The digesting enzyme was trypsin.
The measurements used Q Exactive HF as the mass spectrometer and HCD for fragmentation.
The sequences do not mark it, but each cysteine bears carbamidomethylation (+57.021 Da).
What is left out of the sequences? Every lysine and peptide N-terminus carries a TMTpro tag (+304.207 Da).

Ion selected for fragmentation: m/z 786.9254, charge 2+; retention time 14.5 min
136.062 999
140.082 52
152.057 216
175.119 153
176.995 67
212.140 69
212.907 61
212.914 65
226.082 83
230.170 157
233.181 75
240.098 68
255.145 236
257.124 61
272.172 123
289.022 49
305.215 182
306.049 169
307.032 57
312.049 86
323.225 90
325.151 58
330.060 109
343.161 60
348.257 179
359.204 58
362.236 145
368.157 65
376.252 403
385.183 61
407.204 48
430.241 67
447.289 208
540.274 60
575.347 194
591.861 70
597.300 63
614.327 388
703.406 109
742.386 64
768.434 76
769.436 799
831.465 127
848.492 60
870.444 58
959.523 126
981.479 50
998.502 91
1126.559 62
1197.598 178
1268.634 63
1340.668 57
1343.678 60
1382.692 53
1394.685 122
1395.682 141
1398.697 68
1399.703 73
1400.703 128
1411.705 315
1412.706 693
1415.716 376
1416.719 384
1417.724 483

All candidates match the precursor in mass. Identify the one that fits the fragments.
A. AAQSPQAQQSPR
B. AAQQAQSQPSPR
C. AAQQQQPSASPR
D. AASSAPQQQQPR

C: AAQQQQPSASPR. b and y ions that find a matching peak: 9 for A, 11 for B, 16 for C and 6 for D.

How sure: 99%
Peak annotations: {"175.12": "y1+", "272.17": "y2+", "359.20": "y3+", "430.24": "y4+", "614.33": "y6+", "742.39": "y7+", "870.44": "y8+", "998.50": "y9+", "1126.56": "y10+", "1197.60": "y11+", "376.25": "b1+", "447.29": "b2+", "575.35": "b3+", "703.41": "b4+", "831.47": "b5+", "959.52": "b6+", "255.15": "y2-NH3+", "597.30": "y6-NH3+", "981.48": "y9-NH3+", "348.26": "a1+", "343.16": "int PSAS", "385.18": "int QQQ", "305.22": "whole tag"}